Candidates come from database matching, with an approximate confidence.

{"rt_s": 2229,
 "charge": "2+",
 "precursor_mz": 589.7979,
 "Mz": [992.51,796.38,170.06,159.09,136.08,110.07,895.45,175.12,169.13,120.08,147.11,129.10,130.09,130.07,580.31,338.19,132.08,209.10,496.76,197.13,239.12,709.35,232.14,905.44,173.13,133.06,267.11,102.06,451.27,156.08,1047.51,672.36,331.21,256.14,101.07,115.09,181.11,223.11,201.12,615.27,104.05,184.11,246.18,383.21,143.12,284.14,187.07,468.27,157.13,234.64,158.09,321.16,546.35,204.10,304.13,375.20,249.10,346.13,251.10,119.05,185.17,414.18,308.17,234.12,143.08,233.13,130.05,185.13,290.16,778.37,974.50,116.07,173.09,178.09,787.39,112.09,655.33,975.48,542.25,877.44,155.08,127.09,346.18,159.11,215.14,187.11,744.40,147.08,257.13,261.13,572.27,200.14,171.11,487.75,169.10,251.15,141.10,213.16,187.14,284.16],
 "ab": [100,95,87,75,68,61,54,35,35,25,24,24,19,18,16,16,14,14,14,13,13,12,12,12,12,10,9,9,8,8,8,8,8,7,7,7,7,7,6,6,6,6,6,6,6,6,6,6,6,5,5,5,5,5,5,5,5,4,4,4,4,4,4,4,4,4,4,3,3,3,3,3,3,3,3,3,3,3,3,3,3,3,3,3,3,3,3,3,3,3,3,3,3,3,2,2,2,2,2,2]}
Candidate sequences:
1. WPVSEEIYR (firm)
Modifications: none | Calculated mass: 1177.5768 Da | Explained intensity: 51% | Bond coverage: 8 of 8 | Measured neutral mass: 1177.581 Da | Order not fixed by the main ion series: none
Marked peaks:
- 102.06: Imm-E
- 112.09: Imm-R-NH3
- 136.08: Imm-Y
- 158.09: y1-NH3
- 159.09: Imm-W
- 159.11: int VS-CO
- 169.10: int VS-H2O
- 169.13: int PV-CO
- 175.12: y1
- 187.11: int VS
- 197.13: int PV
- 256.14: a2
- 284.14: b2
- 284.16: int PVS
- 321.16: y2-NH3
- 338.19: y2
- 346.13: int SEE
- 346.18: y5-H2O²⁺
- 383.21: b3
- 451.27: y3
- 487.75: y8-H2O²⁺
- 496.76: y8²⁺
- 542.25: int PVSEE
- 580.31: y4
- 655.33: int PVSEEI
- 709.35: y5
- 778.37: y6-H2O
- 796.38: y6
- 877.44: y7-H2O
- 895.45: y7
- 974.50: y8-H2O
- 975.48: y8-NH3
- 992.51: y8

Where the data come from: The peptides come from proteins digested with trypsin. MS2 fragmentation method: HCD.